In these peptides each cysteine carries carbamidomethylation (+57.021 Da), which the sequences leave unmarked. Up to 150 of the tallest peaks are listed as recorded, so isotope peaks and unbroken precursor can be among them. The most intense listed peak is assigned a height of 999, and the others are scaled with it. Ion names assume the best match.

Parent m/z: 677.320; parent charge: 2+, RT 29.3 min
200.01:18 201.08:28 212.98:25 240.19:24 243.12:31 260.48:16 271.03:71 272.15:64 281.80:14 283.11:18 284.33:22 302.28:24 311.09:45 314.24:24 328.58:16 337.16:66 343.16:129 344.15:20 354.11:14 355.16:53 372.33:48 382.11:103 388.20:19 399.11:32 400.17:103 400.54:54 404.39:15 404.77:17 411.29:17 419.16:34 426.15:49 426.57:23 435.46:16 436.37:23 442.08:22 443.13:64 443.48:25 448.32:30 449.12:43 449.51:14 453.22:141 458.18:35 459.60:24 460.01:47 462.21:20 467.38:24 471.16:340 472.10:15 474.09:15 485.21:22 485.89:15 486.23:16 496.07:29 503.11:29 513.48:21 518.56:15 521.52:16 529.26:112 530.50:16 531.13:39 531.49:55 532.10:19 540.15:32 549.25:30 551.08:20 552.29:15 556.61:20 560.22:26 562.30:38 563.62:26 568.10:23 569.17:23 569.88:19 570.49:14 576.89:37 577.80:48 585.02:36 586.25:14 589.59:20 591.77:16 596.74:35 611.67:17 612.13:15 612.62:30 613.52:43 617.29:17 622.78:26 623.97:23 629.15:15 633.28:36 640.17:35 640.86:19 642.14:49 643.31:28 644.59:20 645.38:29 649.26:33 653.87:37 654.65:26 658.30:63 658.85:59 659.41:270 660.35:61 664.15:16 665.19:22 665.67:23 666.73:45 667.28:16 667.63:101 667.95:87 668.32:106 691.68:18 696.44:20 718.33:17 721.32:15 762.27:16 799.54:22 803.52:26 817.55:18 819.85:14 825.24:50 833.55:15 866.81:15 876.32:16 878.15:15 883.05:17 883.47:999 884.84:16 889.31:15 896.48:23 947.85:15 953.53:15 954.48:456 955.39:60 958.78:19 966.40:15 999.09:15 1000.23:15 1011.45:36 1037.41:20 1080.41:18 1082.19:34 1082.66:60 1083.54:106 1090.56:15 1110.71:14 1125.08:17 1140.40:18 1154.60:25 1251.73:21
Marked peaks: a4+ at 243.12, b4+ at 271.03, y2+ at 272.15, y3+ at 343.16, b5-H2O+ at 382.11, b5+ at 400.17, a6+ at 443.13, b6-H2O+ at 453.22, y4+ at 458.18, b6+ at 471.16, b6+ iso1 at 472.10, y5+ at 529.26, y6+ at 658.30, precursor-H2O++ at 668.32, y8+ at 883.47, b10+ at 896.48, y9+ at 954.48, y9+ iso1 at 955.39, b11+ at 1011.45, y10+ at 1083.54, y11+ at 1154.60
Suggested sequence: AGAAEAPQEADAPR (confident)
Modified residues: none | Formula: C55H88N18O22 | Calculated monoisotopic mass: 1352.6321 Da | Bond coverage: 9 of 13 | Species: Prymnesium parvum | Neutral mass: 1352.625 Da | Residues the ladder does not order: A1-A3, P7-Q8, P13-R14

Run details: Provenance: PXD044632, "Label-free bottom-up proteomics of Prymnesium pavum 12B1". Sample organism: Prymnesium parvum. Recorded for this sample: strain: 12B1; material: lyophilized cell pellet; extract: tryptic peptides (urea/SDS lysate). Proteins were subjected to digestion with trypsin. Data were collected with CID fragmentation on Orbitrap Fusion. Expect fragment mass errors of up to 0.5 m/z.